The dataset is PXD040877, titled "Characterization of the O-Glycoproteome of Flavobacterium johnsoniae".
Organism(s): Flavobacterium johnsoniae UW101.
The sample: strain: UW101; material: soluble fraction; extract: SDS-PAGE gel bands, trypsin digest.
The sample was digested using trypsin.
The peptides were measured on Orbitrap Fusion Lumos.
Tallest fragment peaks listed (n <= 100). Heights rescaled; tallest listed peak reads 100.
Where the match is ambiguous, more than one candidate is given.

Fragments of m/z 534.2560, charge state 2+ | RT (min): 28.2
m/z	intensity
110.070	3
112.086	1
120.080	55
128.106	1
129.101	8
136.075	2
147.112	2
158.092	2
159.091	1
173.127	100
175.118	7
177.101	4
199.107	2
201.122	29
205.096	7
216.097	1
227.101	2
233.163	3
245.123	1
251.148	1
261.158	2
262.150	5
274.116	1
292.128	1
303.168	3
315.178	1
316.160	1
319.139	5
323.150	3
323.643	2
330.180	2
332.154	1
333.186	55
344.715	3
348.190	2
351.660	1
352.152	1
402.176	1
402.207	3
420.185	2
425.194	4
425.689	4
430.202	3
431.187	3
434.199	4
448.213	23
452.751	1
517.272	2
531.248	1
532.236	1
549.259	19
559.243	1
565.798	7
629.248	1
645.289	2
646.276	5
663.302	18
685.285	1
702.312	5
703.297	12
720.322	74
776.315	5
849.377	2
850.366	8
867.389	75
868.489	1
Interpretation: SLFGNTN[Deamidated]ASR - secure
Calculated mass: 1066.5043 Da; Intensity explained: 91%; Bonds covered: 8 of 9; Protein match: Phosphoenolpyruvate carboxylase (Fjoh_2806, A5FG47); Position in protein: 849-858
Fragment annotation:
112.086 → imm(R-NH3)
120.080 → imm(F)
158.092 → y1-NH3
173.127 → a2
175.118 → y1
177.101 → int. FG-CO
201.122 → b2
205.096 → int. FG
216.097 → int. NT
233.163 → int. LF-CO
245.123 → y2-NH3
261.158 → int. LF
262.150 → y2
315.178 → y3-H2O
316.160 → y3-NH3
319.139 → int. FGN
323.150 → y6-H2O^2+
323.643 → y6-NH3^2+
330.180 → b3-H2O
332.154 → y6^2+
333.186 → y3
348.190 → b3
351.660 → y7-H2O^2+
352.152 → y7-NH3^2+
420.185 → int. FGNT
425.194 → y8-H2O^2+
425.689 → y8-NH3^2+
430.202 → y4-H2O
431.187 → y4-NH3
434.199 → y8^2+
448.213 → y4
531.248 → y5-H2O
532.236 → y5-NH3
549.259 → y5
645.289 → y6-H2O
646.276 → y6-NH3
663.302 → y6
702.312 → y7-H2O
703.297 → y7-NH3
720.322 → y7
849.377 → y8-H2O
850.366 → y8-NH3
867.389 → y8